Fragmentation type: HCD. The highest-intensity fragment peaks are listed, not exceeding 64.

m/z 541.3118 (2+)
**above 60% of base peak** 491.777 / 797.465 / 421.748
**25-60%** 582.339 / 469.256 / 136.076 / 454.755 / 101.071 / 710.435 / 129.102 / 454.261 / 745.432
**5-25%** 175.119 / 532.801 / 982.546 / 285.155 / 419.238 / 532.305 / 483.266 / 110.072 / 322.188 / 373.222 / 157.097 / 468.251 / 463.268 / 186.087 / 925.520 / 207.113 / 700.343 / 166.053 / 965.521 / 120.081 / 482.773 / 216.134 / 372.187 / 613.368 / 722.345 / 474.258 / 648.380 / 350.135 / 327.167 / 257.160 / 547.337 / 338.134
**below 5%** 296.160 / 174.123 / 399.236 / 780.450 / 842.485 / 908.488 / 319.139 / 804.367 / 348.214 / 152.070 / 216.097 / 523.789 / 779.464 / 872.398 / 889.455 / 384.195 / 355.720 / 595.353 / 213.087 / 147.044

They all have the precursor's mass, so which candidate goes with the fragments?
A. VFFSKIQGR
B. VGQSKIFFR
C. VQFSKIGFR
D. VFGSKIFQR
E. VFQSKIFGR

VGQSKIFFR (B).

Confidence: 0.99
Peak labels: 491.777 is y8++ | 797.465 is y6+ | 582.339 is y4+ | 469.256 is y3+ | 454.755 is y7-NH3++ | 101.071 is immonium Q | 710.435 is y5+ | 129.102 is a2+ | 175.119 is y1+ | 532.801 is parent-NH3++ | 982.546 is y8+ | 285.155 is b3+ | 532.305 is parent-H2O++ | 483.266 is y8-NH3++ | 322.188 is y2+ | 157.097 is b2+ | 463.268 is y7++ | 186.087 is internal GQ | 925.520 is y7+ | 965.521 is y8-NH3+ | 120.081 is immonium F | 482.773 is y8-H2O++ | 216.134 is internal SK | 372.187 is b4+ | 613.368 is b6+ | 257.160 is a3+ | 399.236 is y6++ | 216.097 is internal QS | 355.720 is y5++ | 595.353 is b6-H2O+